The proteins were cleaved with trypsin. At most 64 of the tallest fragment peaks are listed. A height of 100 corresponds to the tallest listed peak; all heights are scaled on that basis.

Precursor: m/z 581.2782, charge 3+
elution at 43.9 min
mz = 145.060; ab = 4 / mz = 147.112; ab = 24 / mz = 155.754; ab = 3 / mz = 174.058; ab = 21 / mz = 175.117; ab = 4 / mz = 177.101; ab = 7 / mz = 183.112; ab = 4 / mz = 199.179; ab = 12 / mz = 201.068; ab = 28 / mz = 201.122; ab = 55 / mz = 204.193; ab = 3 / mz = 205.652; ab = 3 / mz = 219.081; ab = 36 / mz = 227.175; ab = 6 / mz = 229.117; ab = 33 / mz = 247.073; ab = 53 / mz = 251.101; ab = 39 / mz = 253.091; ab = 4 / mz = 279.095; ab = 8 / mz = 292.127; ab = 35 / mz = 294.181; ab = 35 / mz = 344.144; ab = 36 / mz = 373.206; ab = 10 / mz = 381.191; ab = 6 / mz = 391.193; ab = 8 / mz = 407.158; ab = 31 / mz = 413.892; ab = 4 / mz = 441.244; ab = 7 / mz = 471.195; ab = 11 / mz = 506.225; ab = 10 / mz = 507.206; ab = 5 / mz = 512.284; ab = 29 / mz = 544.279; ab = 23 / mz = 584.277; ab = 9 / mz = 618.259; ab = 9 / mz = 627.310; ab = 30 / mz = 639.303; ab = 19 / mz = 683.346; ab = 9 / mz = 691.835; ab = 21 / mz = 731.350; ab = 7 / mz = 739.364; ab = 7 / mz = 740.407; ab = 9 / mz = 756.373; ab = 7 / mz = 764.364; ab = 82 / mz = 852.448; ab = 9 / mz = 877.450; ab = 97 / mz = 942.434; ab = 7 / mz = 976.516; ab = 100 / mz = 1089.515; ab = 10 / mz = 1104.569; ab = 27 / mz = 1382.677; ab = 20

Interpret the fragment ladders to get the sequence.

Neutral mass 1740.813 Da (precursor m/z 581.2782, 3+).

y series, read from the C-terminus, starting from water plus a proton (19.018):
y1 147.112: +128.094 = K
y2 294.181: +147.069 = F
y3 441.244: +147.063 = F
y4 512.284: +71.040 = A
y5 627.310: +115.026 = D
y6 764.364: +137.054 = H
y7 877.450: +113.086 = L/I
y8 976.516: +99.066 = V
y9 1104.569: +128.053 = Q
y11 1382.677: +278.108 = perhaps D + Y, or F + M (order unknown)
Gap between the last y ion and the whole peptide (MH+): 359.14 = a gap (residues unknown)

Together the steps give {359.14}{278.108}QVLHDAFFK, with each open stretch written as its mass. L is written for L/I.

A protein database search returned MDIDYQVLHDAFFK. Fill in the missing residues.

359.14 = MDI (calculated 359.151)
278.108 = DY (calculated 278.090)
Its calculated mass is 1740.818 Da, and the precursor gives 1740.813.

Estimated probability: 0.99
What each peak is: y1 = 147.112; y2 = 294.181; y3 = 441.244; y4 = 512.284; y5 = 627.310; y6 = 764.364; y7 = 877.450; y8 = 976.516; y9 = 1104.569; y11 = 1382.677; y11²⁺ = 691.835; b2 = 247.073; y9-NH3²⁺ = 544.279; y12-H2O²⁺ = 739.364; a2 = 219.081; DI-CO internal = 201.122; DI internal = 229.117; DY-CO internal = 251.101; HD internal = 253.091; DY internal = 279.095; YQ internal = 292.127; DID internal = 344.144; YQV internal = 391.193; HDAF internal = 471.195; DIDY internal = 507.206